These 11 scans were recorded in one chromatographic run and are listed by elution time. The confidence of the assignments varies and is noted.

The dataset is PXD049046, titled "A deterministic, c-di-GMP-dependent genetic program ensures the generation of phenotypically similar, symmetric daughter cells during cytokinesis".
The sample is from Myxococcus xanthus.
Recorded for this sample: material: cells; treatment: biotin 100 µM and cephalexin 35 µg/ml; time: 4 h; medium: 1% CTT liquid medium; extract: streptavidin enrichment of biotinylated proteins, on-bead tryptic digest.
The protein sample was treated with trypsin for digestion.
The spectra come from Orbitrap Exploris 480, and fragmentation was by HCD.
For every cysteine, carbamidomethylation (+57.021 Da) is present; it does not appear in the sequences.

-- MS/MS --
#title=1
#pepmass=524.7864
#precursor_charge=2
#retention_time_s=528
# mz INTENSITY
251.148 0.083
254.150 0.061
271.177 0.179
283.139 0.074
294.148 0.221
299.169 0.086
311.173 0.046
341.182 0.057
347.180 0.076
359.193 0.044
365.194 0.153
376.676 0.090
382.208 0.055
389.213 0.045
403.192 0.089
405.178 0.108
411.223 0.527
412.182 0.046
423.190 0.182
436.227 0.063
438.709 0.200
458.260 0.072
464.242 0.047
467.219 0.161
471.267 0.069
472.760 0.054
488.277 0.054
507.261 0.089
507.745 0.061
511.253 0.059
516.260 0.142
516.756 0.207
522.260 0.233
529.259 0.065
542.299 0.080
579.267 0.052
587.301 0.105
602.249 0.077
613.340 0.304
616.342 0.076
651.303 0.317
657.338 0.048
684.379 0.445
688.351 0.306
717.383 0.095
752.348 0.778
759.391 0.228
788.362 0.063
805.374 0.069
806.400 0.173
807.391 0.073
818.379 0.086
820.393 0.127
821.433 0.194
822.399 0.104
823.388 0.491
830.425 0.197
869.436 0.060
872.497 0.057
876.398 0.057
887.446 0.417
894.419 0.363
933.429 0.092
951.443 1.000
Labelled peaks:
347.18	b3-H2O
365.19	b3
411.22	y9++
436.23	b4
471.27	y5
507.26	b5
542.30	y6
613.34	y7
657.34	b7-H2O
684.38	y8
821.43	y9
Proposed sequence: NLHAAAPAGAR
Match confidence: 50%
Other candidates: NIHAAAPAGAR, probability 50%
The sequence fits with Ile and with Leu.
Looks chimeric with: VGAATEVEM[Oxidation]K (2+, m/z 525.76): y2 294.15, b4 299.17, y3 423.19, y4 522.26, b6 529.26, y5 651.30, y6 752.35, y7 823.39, y8 894.42, y9 951.44

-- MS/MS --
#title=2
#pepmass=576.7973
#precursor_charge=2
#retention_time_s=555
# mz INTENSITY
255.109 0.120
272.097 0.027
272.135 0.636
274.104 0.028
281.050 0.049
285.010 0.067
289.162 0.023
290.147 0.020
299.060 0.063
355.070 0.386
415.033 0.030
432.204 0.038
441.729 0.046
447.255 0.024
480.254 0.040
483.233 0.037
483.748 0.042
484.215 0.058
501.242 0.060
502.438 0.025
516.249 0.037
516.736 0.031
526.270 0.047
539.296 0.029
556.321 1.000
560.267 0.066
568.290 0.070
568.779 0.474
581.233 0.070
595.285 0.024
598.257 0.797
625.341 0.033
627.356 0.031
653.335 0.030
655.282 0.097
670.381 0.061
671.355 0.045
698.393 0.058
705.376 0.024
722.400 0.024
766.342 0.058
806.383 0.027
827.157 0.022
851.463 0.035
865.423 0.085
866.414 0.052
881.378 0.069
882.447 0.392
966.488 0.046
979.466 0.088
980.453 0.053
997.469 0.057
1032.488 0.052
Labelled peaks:
255.11	b2-NH3
272.14	b2
289.16	y2
483.23	b4
539.30	y5-NH3
556.32	y5
568.29	precursor-NH3++
653.34	y6-NH3
979.47	y9-NH3
Proposed sequence: RDPNNGPLNR
Match confidence: 90%
Bonds covered: 4 of 9 | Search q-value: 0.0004

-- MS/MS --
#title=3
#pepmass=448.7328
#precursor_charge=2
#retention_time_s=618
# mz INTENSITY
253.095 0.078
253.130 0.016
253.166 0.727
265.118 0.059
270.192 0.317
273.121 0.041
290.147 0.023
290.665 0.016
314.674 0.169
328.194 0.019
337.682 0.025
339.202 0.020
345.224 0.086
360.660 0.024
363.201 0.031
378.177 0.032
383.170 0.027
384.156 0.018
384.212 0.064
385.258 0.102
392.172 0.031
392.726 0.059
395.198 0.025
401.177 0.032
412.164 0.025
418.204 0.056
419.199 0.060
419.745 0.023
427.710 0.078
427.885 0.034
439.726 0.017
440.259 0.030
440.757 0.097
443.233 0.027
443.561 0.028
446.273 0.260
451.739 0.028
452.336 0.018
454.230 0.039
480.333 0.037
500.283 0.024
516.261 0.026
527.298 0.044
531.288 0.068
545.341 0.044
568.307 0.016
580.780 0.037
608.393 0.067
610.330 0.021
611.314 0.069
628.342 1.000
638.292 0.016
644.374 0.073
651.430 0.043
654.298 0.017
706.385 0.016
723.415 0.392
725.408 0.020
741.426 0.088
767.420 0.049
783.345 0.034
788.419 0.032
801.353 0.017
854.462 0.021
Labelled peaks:
253.10	b2
401.18	y3-NH3
418.20	y3
439.73	precursor-H2O++
531.29	y4
644.37	y5
Proposed sequence: DHLINER
Match confidence: 90%
Bonds covered: 3 of 6 | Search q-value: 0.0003

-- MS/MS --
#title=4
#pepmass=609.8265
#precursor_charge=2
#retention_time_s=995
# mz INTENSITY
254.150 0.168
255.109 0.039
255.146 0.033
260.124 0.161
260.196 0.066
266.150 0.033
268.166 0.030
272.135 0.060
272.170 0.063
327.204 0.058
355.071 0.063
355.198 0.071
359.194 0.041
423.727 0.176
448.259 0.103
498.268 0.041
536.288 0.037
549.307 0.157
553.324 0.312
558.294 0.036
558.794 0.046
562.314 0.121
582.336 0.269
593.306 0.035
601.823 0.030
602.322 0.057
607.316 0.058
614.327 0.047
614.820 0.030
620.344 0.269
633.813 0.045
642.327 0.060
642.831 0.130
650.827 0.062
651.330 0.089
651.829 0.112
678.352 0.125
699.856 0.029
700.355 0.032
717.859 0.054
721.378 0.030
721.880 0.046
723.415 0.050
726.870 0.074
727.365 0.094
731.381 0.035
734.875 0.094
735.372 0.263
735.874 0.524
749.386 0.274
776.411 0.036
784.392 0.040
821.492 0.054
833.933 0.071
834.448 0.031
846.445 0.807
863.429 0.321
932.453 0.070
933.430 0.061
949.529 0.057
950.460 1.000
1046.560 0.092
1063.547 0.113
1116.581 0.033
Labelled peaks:
255.15	y2-NH3
260.12	b3
272.17	y2
355.20	b4-H2O
423.73	y8++
536.29	y4
607.32	y5
678.35	y6
731.38	y7-H2O
749.39	y7
846.45	y8
1046.56	y10
Proposed sequence: TASLPAAATYPR
Match confidence: 99%
Bonds covered: 8 of 11 | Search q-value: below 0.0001

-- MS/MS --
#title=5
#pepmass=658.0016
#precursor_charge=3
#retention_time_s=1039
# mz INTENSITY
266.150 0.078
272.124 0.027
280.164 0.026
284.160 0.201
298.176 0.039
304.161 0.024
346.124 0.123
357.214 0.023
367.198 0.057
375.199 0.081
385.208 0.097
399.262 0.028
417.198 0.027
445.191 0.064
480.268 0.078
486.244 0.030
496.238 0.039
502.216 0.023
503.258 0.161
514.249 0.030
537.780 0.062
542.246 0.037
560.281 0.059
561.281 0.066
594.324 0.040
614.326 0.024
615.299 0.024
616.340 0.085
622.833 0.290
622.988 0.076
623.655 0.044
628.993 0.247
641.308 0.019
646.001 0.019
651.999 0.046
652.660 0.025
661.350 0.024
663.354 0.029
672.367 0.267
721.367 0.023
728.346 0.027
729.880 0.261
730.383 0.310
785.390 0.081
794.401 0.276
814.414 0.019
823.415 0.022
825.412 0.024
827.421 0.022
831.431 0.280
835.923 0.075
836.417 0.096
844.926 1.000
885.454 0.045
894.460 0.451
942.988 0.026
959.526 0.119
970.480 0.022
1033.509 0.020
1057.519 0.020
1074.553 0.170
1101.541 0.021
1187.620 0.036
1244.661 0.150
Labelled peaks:
266.15	b3-H2O
272.12	internal DVG
280.16	internal PVT-H2O
284.16	b3
298.18	internal PVT
304.16	y2
346.12	internal TED
357.21	a4
367.20	b4-H2O
375.20	y3
385.21	b4
445.19	internal VTED
480.27	y8++
496.24	b5-H2O
503.26	y4
514.25	b5
537.78	y9++
542.25	internal PVTED
594.32	y10++
616.34	y5
622.83	y11++
628.99	y17+++
652.00	precursor-H2O+++
672.37	y12++
721.37	y13-NH3++
728.35	b7
729.88	y13++
730.38	y6
785.39	y14-H2O++
794.40	y14++
831.43	y7
835.92	y15-H2O++
836.42	y15-NH3++
844.93	y15++
885.45	y16-H2O++
894.46	y16++
942.99	y17++
959.53	y8
1057.52	y9-NH3
1074.55	y9
1244.66	y11
Proposed sequence: SPVTEDVGLDKTNIQAER
Match confidence: 99%
Bonds covered: 16 of 17 | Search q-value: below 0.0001

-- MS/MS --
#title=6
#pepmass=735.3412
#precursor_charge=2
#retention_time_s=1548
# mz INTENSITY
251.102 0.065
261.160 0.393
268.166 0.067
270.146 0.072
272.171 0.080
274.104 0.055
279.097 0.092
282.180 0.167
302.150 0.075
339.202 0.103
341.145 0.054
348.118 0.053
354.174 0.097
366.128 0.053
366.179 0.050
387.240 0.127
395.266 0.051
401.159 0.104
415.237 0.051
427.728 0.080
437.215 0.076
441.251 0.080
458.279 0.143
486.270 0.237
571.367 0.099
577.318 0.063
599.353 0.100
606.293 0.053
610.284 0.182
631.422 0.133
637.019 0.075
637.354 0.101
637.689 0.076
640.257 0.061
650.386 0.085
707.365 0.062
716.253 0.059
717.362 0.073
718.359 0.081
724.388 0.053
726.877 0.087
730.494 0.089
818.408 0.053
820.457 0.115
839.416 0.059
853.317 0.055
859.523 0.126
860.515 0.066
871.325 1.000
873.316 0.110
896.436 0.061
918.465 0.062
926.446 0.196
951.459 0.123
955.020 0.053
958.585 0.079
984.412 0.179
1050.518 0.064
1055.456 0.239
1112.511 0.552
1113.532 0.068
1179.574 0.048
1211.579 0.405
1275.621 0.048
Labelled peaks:
268.17	internal GPI
282.18	internal PIA
302.15	b3
339.20	internal GPIA
387.24	a4
395.27	internal PIAI
401.16	y4
415.24	b4
458.28	a5
486.27	b5
599.35	b6
853.32	y8-H2O
871.33	y8
984.41	y9
1055.46	y10
Proposed sequence: FGPIAIPEEDGGMH
Match confidence: 90%
Bonds covered: 5 of 13 | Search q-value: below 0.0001

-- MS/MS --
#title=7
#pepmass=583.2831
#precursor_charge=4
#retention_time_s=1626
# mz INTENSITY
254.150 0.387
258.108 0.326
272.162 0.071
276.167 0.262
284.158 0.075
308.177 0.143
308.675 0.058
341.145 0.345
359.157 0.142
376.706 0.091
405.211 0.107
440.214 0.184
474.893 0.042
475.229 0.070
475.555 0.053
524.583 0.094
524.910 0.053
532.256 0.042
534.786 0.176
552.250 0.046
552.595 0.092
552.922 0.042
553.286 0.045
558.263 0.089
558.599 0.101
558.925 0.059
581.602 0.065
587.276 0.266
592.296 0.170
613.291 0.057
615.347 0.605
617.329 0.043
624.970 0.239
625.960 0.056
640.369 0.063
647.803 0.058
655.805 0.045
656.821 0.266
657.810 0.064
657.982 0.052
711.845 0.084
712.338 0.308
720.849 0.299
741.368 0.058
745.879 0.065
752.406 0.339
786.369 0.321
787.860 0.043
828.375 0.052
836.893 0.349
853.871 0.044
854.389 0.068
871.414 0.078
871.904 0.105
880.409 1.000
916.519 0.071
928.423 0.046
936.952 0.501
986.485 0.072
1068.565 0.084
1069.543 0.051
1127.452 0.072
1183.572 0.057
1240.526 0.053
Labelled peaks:
254.15	internal ATV-H2O
258.11	b3
272.16	internal ATV
276.17	y2
308.18	y5++
341.15	b4-H2O
359.16	b4
376.71	y6++
405.21	y3
440.21	b5-H2O
524.58	y13+++
534.79	y9++
558.26	y14+++
558.60	y14+++ 13C
587.28	y15+++
592.30	y10++
615.35	y5
624.97	y16+++
656.82	y11++
711.85	y12-H2O++
712.34	y12-NH3++
720.85	y12++
752.41	y6
786.37	y13++
828.38	y14-NH3++
836.89	y14++
871.90	y15-NH3++
880.41	y15++
936.95	y16++
986.49	y17++
1068.57	y9
Proposed sequence: DAATVISTMQEDMGKHPIETR
Match confidence: 99%
Bonds covered: 14 of 20 | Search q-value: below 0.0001 | From protein: Tar1 (tar1, Q6U818)

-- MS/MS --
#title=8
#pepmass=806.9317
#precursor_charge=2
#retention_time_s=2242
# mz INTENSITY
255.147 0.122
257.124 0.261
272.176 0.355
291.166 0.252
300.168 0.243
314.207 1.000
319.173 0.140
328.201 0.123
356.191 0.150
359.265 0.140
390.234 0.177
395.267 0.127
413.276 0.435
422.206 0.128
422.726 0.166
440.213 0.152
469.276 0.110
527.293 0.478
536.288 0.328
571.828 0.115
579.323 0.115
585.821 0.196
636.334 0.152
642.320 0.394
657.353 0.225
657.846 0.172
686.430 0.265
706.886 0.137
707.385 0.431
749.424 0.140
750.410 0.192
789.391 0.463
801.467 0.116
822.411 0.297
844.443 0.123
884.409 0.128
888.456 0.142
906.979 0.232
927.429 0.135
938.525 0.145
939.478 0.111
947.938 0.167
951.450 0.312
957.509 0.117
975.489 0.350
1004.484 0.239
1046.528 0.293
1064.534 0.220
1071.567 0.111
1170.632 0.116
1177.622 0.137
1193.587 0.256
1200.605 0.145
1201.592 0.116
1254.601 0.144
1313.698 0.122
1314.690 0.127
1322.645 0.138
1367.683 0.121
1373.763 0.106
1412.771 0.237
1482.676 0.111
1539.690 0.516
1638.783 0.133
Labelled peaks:
272.18	a2
300.17	b2
359.27	y3
657.35	y11++
686.43	y6
801.47	y7
927.43	b7
938.53	y8
1200.61	y10
1254.60	b10
1313.70	y11
1314.69	y11 13C
1367.68	b11
Proposed sequence: WLLDFHDPMVLVK
Match confidence: 99%
Bonds covered: 7 of 12 | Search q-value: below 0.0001
Looks chimeric with: HVHLSGGVGLGGVLEPPSASPVIIEDGAFLGSR (4+, m/z 806.93): y3 319.17, y5 579.32, y7 707.39, y8 822.41, b9 844.44, y9 951.45, y10 1064.53, b12 1071.57, y11 1177.62, b15 1412.77

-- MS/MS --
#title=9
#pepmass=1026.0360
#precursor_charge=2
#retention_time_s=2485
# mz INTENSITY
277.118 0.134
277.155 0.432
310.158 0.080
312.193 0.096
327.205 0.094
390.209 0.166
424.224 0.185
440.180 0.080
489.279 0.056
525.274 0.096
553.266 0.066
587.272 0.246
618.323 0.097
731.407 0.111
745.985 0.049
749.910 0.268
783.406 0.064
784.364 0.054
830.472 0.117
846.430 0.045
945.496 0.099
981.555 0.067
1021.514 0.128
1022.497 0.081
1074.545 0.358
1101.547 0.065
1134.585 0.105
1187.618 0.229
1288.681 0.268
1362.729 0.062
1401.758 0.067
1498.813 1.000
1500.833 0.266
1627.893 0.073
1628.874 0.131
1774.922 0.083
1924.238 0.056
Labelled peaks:
277.12	internal FE
277.16	b2
312.19	internal PLT
390.21	y3
424.22	b3
440.18	internal YFE
489.28	y4
525.27	a4
553.27	b4
618.32	y5
731.41	y6
749.91	y13++
830.47	y7
945.50	y8
1074.55	y9
1187.62	y10
1288.68	y11
1401.76	y12
1498.81	y13
1774.92	y15
Proposed sequence: LYFEPLTIEDVLEVSQR
Match confidence: 99%
Bonds covered: 13 of 16 | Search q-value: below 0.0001 | From protein: Carbamoyl phosphate synthase large chain (carB, Q1D6Y8)

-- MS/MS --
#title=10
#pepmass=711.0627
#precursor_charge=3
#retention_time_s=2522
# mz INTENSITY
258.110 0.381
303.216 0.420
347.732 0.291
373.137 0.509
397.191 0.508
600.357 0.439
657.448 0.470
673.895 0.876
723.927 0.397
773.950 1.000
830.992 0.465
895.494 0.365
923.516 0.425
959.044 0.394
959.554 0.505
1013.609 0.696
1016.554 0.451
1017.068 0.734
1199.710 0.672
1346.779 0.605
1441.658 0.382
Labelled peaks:
258.11	internal QE
303.22	y2
373.14	internal DAGE
600.36	y11++
657.45	y6
673.90	y12++
773.95	y14++
923.52	y17++
959.04	y18++
1013.61	y9
1016.55	y19++
1199.71	y11
1346.78	y12
Proposed sequence: VDAGEITVFSVQEVLAAVRK
Match confidence: 90%
Bonds covered: 9 of 19 | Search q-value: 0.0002 | From protein: DNA gyrase subunit B (gyrB, Q1DFM8)

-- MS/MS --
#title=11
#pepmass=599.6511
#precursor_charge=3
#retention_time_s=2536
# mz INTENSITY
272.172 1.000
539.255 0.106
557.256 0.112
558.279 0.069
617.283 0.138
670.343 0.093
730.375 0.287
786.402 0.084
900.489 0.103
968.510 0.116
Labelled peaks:
272.17	y2
539.26	b5-H2O
557.26	b5
617.28	y5
670.34	b6
730.38	y6
900.49	y8
968.51	b9
Proposed sequence: ENIEAIVQAVLETDPR
Match confidence: 90%
Bonds covered: 7 of 15 | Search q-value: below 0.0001 | From protein: Polyprenol monophosphomannose synthase (HNV28_30845, A0A7Y4MUF6)